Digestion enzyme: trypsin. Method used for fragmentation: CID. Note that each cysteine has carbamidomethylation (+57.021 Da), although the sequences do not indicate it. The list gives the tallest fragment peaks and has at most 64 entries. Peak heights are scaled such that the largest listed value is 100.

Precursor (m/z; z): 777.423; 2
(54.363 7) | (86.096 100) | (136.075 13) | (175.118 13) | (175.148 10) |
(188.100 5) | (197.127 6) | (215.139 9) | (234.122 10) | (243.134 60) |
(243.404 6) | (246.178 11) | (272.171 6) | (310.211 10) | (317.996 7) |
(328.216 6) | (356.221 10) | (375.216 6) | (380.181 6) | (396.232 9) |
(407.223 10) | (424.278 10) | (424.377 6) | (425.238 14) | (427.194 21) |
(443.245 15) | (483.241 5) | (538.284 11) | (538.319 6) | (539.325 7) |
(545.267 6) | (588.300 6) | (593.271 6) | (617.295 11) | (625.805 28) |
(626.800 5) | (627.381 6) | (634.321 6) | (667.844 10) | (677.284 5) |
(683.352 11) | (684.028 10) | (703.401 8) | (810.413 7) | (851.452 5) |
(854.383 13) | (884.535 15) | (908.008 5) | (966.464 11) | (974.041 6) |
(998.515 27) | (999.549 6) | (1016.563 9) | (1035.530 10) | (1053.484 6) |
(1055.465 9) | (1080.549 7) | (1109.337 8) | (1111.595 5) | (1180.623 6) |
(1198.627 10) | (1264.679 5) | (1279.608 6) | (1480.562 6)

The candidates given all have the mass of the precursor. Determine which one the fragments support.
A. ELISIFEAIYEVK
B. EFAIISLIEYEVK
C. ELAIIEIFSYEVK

(A)
Tally of matched b and y ions: 11 for A, 3 for B and 5 for C.

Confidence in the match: 0.99
Fragment ions:
mz,ion
86.096,L/I immonium
136.075,Y immonium
215.139,a2
243.134,b2
246.178,y2
356.221,b3
425.238,b4-H2O
443.245,b4
538.284,y4
538.319,b5-H2O
703.401,b6
851.452,y7
998.515,y8
1016.563,b9
1111.595,y9
1180.623,y10-H2O
1198.627,y10